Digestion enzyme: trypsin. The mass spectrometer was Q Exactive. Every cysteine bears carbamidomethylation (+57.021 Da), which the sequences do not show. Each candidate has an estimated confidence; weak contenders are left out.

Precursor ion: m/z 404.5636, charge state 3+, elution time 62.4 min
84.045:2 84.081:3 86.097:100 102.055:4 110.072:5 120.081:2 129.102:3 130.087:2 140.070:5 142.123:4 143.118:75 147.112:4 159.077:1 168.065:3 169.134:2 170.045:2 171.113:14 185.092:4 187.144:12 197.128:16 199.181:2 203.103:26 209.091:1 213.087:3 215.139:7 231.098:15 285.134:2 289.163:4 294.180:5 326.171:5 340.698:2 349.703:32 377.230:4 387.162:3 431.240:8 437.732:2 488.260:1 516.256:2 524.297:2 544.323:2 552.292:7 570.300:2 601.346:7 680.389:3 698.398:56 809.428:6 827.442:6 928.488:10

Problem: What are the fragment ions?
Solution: imm L/I at 86.097 | a2 at 143.118 | y6 at 698.398 | y6^2 at 349.703 | int TE-CO at 203.103 | int IT-H2O at 197.128 | int TE at 231.098 | b2 at 171.113 | int IT-CO at 187.144 | y8 at 928.488 | y3 at 431.240 | int IT at 215.139 | int PGLHF at 552.292 | y5 at 601.346 | y7 at 827.442 | y7-H2O at 809.428 | y2 at 294.180 | imm H at 110.072 | imm E at 102.055 | y1 at 147.112 | imm K-NH3 at 84.081 | y1-H2O at 129.102 | int TE-H2O at 213.087 | imm F at 120.081 | int HF at 285.134 | y1-NH3 at 130.087 | imm E-H2O at 84.045 | y4 at 544.323

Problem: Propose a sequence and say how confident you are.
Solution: GLITEPGLHFK [confident, 99%]

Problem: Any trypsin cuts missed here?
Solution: Zero.

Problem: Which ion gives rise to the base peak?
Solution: m/z 86.097, ion imm L/I, the immonium ion of leucine or isoleucine.

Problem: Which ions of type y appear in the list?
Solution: y1, y2, y3, y4, y5, y6, y7 and y8.